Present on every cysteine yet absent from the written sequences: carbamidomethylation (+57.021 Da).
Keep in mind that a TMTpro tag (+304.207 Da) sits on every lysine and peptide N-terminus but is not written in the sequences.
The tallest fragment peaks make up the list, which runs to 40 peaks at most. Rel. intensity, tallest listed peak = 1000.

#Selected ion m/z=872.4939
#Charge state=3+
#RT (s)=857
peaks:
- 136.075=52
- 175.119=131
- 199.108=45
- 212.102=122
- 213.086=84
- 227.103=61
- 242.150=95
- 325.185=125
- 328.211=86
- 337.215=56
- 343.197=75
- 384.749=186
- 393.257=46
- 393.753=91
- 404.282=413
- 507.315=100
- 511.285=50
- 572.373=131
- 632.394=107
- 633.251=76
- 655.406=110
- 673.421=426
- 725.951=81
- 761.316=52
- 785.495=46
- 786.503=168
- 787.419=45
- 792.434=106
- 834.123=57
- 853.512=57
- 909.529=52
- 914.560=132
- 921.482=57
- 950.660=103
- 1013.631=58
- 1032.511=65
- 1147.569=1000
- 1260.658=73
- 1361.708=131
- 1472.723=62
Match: VPATLQVLQTLPEENYQVLR (near certain, 99%)
Calculated mass: 2614.4655 Da; Backbone bonds with an ion: 12 of 19; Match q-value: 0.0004; Source protein: Rho GTPase-activating protein 1 (ARHGAP1, Q07960); Position in protein: 350-369; Species: Homo sapiens; Observed mass: 2614.460 Da; Order not fixed by the main ion series: P2-A3, L8-Q9, P12-E13, N15-L19
Peak annotations:
y1 175.119
y6 792.434
y7 921.482
y9 1147.569
y10 1260.658
y11 1361.708
b1 404.282
b3 572.373
b4 673.421
b5 786.503
b6 914.560
b7 1013.631
y8-H2O 1032.511
y12-NH3 1472.723
b4-H2O 655.406
internal-PE-CO 199.108
internal-PE 227.103
internal-LQ 242.150
internal-TLQ-H2O 325.185
internal-TLQ 343.197
internal-PATLQ 511.285
internal-PEENY 633.251
imm Y 136.075

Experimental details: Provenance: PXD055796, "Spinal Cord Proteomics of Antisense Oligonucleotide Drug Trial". This one is from Homo sapiens. The sample: run type: fraction series; material: spinal cord tissue; extract: high-pH reversed-phase peptide fraction; fraction: 05. The peptides come from proteins digested with trypsin. Fragment spectra were generated by HCD and measured on Orbitrap Astral.